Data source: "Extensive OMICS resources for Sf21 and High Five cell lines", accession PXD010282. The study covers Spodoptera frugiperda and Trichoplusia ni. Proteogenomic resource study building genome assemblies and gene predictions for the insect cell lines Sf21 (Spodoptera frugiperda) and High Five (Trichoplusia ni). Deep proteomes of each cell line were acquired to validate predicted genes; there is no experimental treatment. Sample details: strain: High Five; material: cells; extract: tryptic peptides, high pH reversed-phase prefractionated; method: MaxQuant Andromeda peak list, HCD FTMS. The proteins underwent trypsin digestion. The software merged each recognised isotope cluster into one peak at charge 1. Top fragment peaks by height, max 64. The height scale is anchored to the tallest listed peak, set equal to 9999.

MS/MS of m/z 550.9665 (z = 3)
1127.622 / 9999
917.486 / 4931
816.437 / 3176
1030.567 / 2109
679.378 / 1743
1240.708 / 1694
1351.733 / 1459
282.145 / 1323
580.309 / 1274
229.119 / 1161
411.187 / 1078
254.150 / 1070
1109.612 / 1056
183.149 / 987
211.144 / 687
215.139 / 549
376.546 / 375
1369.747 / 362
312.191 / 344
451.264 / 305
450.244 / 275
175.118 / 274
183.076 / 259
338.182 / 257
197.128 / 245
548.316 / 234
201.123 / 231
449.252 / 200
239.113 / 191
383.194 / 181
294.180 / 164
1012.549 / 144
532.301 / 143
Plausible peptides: {"(pyro)-EAVELPLTHVELYR": 0.75}
Observed mass: 1649.878 Da
Labelled peaks: 175.118 [y1], 183.076 [b2], 183.149 [int(LP-28)], 197.128 [int(LT-18)], 201.123 [int(VE-28)], 211.144 [int(LP)], 215.139 [int(LT)], 229.119 [int(VE)], 239.113 [int(TH)], 254.150 [a3], 282.145 [b3], 294.180 [int(PLT-18)], 312.191 [int(PLT)], 338.182 [y2], 383.194 [a4], 411.187 [b4], 449.252 [int(PLTH)], 450.244 [y7-18(2+)], 451.264 [y3], 548.316 [int(PLTHV)], 580.309 [y4], 679.378 [y5], 816.437 [y6], 917.486 [y7], 1012.549 [y8-18], 1030.567 [y8], 1109.612 [y9-18], 1127.622 [y9], 1240.708 [y10], 1351.733 [y11-18], 1369.747 [y11]